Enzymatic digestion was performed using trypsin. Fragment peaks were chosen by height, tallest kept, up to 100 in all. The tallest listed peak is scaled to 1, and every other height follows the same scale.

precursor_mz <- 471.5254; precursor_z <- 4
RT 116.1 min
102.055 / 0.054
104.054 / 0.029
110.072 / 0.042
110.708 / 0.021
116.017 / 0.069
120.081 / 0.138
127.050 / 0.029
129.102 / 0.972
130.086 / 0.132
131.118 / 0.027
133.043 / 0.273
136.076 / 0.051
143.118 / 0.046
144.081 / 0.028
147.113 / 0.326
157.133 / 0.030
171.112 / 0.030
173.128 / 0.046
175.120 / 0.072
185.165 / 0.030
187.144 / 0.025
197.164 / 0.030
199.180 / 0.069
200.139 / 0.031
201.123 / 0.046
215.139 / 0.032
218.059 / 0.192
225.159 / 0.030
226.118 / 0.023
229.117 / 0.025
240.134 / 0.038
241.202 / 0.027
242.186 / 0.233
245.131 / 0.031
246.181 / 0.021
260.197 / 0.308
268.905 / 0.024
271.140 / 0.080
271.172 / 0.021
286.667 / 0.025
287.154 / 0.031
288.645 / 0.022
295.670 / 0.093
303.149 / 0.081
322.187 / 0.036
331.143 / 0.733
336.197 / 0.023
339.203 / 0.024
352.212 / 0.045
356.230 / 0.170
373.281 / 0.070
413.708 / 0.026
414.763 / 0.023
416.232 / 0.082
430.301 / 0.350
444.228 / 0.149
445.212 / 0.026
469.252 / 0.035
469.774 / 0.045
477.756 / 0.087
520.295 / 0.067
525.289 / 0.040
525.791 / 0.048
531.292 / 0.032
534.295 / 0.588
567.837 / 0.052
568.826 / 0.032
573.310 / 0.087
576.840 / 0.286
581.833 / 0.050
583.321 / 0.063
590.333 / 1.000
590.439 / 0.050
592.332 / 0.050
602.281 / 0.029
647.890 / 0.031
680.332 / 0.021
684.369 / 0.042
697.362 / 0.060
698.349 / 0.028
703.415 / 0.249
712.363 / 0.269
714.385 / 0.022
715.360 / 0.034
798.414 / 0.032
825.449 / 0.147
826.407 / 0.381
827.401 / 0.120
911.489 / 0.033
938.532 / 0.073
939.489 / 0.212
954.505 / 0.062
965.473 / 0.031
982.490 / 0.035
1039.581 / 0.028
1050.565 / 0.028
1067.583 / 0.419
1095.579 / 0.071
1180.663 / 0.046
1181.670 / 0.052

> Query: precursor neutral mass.
1882.072 Da, the result of (m/z minus 1.00728) times 4.

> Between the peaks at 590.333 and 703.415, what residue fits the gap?
The residue mass of leucine or isoleucine (L/I) is 113.084, which matches the gap of 113.082.

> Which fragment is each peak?
Imm-E at 102.055; y(1)-H2O+ at 129.102; y(1)-NH3+ at 130.086; Imm-C(cam) at 133.043; internal-GL-CO at 143.118; y(1)+ at 147.113; internal-GL at 171.112; y(3)++ at 187.144; internal-VE-CO at 201.123; internal-C[Carbamidomethyl]G at 218.059; b(2)-NH3+ at 225.159; internal-VE at 229.117; b(2)+ at 242.186; y(2)+ at 260.197; y(5)-NH3++ at 287.154; y(5)++ at 295.670; internal-IC[Carbamidomethyl]G at 331.143; b(3)-NH3+ at 339.203; y(6)++ at 352.212; b(3)+ at 356.230; y(3)+ at 373.281; y(4)+ at 430.301; internal-IIC[Carbamidomethyl]G at 444.228; internal-NPTR at 469.252; b(8)++ at 469.774; b(9)-H2O++ at 525.289; b(9)-H2O++ 13C at 525.791; b(9)++ at 534.295; y(5)-NH3+ at 573.310; b(10)-H2O++ at 581.833; internal-PTRVE at 583.321; y(5)+ at 590.333; y(6)+ at 703.415; internal-PTRVEE at 712.363; b(8)+ at 938.532; b(9)-NH3+ at 1050.565; b(9)+ at 1067.583; b(10)+ at 1180.663; b(10)+ 13C at 1181.670

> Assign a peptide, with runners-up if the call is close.
  IKNPTRVEEIIC[Carbamidomethyl]GLIK [confident, 99%]

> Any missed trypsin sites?
The sequence shows 2: after K2 and R6.

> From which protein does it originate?
Cytosolic 5'-nucleotidase 3A (Nt5c3a, Q9D020), residues 57 to 72.

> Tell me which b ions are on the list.
b2, b3, b8, b9 and b10.